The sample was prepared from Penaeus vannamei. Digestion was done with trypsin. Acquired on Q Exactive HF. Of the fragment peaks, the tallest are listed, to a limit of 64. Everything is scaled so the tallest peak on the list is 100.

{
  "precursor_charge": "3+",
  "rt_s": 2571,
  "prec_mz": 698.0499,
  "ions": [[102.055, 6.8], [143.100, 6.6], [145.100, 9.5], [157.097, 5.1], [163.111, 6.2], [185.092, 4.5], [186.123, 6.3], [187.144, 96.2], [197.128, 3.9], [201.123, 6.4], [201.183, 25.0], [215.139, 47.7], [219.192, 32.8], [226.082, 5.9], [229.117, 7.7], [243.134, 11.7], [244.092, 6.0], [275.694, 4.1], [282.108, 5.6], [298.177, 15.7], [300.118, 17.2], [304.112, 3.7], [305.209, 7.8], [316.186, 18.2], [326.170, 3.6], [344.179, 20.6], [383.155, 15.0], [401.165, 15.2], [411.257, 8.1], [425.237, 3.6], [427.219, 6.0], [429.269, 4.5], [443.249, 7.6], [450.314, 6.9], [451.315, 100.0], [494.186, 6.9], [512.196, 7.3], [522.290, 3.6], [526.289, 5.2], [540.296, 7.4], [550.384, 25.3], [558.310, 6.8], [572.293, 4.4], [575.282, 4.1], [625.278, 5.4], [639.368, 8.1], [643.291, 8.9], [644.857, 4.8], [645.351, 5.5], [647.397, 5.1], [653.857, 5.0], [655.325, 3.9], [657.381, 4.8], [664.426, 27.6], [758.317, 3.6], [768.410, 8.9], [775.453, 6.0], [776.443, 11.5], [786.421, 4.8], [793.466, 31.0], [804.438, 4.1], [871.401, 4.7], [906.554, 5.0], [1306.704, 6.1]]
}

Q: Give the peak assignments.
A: y1 +K(+304.21) (451.315), y2 +V (550.384), y2^2+ (275.694), y3 +N (664.426), y4 +E (793.466), y5 +I (906.554), y9 (1306.704), y9^2+ (653.857), b2 +TI (215.139), b3 +T (316.186), b4 +L (429.269), b5 +E (558.310), b6 +V (657.381), b7 +E (786.421), y3-17 (647.397), y4-18 (775.453), y4-17 (776.443), y9-18^2+ (644.857), y9-17^2+ (645.351), b2-18 (197.128), b3-18 (298.177), b4-18 (411.257), b5-18 (540.296), b6-18 (639.368), b7-18 (768.410), a2 (187.144), internal PS-28 (157.097), internal PS (185.092), internal EV-28 (201.123), internal EN-18 (226.082), internal EV (229.117), internal LE (243.134), internal EN (244.092), internal PSD-18 (282.108), internal PSD (300.118), internal SDT (304.112), internal VEP (326.170), internal TLE (344.179), internal PSDT (401.165), internal TLEV (443.249), internal PSDTIE (643.291), imm. E (102.055), cleaved tag (305.209)

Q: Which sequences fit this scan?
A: TITLEVEPSDTIENVK(+304.21)
Posterior probability: 99%

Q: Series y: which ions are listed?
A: y1, y2, y3, y4, y5 and y9.

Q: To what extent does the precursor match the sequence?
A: Error in ppm: +1.2 (calculated m/z 698.0491).

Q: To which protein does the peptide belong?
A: Polyubiquitin-C (C7M84_016145, A0A3R7Q158), residues 12 to 27; number of other genes with the same peptide: 6.